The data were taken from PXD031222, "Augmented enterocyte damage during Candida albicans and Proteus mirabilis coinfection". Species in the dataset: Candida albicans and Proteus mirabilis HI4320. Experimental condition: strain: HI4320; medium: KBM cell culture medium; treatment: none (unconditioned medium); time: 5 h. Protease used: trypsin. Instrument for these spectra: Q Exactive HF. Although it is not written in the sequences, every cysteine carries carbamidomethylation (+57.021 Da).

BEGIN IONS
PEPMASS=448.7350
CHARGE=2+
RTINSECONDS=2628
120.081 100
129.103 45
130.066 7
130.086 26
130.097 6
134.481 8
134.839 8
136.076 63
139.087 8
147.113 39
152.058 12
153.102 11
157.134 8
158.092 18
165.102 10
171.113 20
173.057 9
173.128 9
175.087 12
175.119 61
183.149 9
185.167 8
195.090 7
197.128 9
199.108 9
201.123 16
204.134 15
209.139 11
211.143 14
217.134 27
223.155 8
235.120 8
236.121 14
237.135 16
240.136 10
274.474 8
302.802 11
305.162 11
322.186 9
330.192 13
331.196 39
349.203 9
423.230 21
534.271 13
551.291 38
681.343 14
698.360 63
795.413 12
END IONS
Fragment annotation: 120.081 (Imm-F) | 698.360 (y5) | 175.119 (y1) | 551.291 (y4) | 423.230 (y3) | 171.113 (a2) | 158.092 (y1-NH3) | 534.271 (y4-NH3) | 795.413 (y6) | 305.162 (y2-NH3) | 199.108 (b2) | 322.186 (y2)
Proposed sequence: TPFQTFR (99%)
Mods: none
Mass error: +0.3 ppm
Matched intensity: 41%
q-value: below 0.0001
From protein: Oxidoreductase, cytochrome b subunit (PMI0066, B4EU03)
Protein positions: 250-256
Observed mass: 895.455 Da